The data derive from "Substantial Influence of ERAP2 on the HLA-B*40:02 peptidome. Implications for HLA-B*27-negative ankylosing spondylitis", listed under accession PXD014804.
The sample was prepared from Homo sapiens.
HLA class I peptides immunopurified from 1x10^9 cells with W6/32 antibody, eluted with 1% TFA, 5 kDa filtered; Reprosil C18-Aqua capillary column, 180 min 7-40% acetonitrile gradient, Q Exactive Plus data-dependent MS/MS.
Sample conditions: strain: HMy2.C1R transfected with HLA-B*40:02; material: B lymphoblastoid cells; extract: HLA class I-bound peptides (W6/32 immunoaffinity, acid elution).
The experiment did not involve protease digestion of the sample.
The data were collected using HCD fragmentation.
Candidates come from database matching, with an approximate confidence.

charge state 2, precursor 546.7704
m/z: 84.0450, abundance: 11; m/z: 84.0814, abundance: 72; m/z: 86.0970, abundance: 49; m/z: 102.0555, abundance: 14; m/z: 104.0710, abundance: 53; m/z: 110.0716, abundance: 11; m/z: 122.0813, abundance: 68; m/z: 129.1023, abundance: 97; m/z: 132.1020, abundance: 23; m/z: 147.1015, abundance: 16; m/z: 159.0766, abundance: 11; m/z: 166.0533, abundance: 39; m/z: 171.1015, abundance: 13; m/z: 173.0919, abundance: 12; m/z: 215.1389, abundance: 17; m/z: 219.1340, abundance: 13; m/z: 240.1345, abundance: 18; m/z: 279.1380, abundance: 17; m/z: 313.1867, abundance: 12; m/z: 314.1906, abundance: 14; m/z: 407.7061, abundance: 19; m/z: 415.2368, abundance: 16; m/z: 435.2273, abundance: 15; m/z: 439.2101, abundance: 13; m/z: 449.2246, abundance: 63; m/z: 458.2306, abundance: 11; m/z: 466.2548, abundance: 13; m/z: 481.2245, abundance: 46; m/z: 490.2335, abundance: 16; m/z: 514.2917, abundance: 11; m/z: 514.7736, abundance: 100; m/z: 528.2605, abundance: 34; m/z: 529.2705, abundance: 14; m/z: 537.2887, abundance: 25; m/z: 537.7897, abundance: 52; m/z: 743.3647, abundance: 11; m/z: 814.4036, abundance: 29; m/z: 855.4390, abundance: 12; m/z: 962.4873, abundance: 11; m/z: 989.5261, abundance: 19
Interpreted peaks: 514.77 is p-CH4SO++ | 84.08 is imm K-NH3 | 86.10 is imm L/I | 481.22 is b8++ | 814.40 is b7+ | 132.10 is y1+ | 407.71 is b7++ | 240.13 is b2-H2O+ | 279.14 is y2+ | 215.14 is y2-CH4SO+ | 102.06 is imm E | 84.05 is imm E-H2O | 743.36 is b6+
Likeliest peptide: KEREEAAM[+15.9949]L [90%]
Mods: oxidation on M8
Formula: C44H77N13O17S
Precursor mass error: -1.7 ppm
Cleavages seen: 3 of 8
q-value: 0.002
Taxon: Homo sapiens
Neutral mass: 1091.526 Da